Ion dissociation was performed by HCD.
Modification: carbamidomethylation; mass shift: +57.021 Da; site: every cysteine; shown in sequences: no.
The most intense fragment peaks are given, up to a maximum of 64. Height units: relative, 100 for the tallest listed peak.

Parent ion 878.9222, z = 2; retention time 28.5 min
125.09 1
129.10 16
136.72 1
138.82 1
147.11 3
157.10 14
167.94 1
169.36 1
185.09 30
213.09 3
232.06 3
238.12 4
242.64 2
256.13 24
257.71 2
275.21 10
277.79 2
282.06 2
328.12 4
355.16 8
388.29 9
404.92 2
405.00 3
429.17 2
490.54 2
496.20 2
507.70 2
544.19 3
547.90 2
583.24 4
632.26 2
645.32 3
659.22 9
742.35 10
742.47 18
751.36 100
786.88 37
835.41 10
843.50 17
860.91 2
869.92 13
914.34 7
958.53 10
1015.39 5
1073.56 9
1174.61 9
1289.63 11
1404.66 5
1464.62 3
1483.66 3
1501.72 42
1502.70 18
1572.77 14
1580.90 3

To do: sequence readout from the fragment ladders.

For precursor m/z 878.9222 and charge 2+: neutral mass 1755.830 Da.

y ladder (C-terminus first), start = water + proton (19.018):
y1 147.11: +128.09 = K
y2 275.21: +128.10 = K
y3 388.29: +113.08 = L/I
y 843.50: +455.21 = a gap, not read here
y 958.53: +115.03 = D
y 1073.56: +115.03 = D
y 1174.61: +101.05 = T
y 1289.63: +115.02 = D
y 1404.66: +115.03 = D
y 1501.72: +97.06 = P
y 1572.77: +71.05 = A
Going from the last y ion to the whole peptide (MH+): 184.07 = possibly P + S (order not shown)

b ladder as read from the N-terminus, with a proton (1.007) as the base:
b2 185.09: +184.08 = possibly P + S (order not shown)
b3 256.13: +71.04 = A
b 583.24: +327.11 = a gap, not read here
b 914.34: +331.10 = a gap, not read here
b 1015.39: +101.05 = T

Given the precursor mass, the b ion at 1015.39 and the y ion at 388.29 break bonds that are 354.16 apart: a gap, not read here

Putting the steps together: {184.08}APDDTDDT{354.16}LKK. This is not a full sequence. L is written for L/I.

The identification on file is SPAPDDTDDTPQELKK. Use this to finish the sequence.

184.08 Da is SP, whose residues add up to 184.085.
354.16 Da is PQE, whose residues add up to 354.154.
The whole peptide comes to 1755.816 Da, against 1755.830 measured.

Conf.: confident
Annotation: y1-H2O at 129.10, y1 at 147.11, a2 at 157.10, b2 at 185.09, internal PD at 213.09, b3-H2O at 238.12, b3 at 256.13, y2 at 275.21, internal PDD at 328.12, internal PQE at 355.16, y3 at 388.29, internal PAPDD at 496.20, internal PDDTD at 544.19, b6 at 583.24, y11++ at 645.32, internal PDDTDD at 659.22, y13-H2O++ at 742.35, y13++ at 751.36, y14++ at 786.88, y15++ at 835.41, y7 at 843.50, precursor-H2O++ at 869.92, b9 at 914.34, y8 at 958.53, b10 at 1015.39, y9 at 1073.56, y10 at 1174.61, y11 at 1289.63, y12 at 1404.66, b14-H2O at 1464.62, y13 at 1501.72, y14 at 1572.77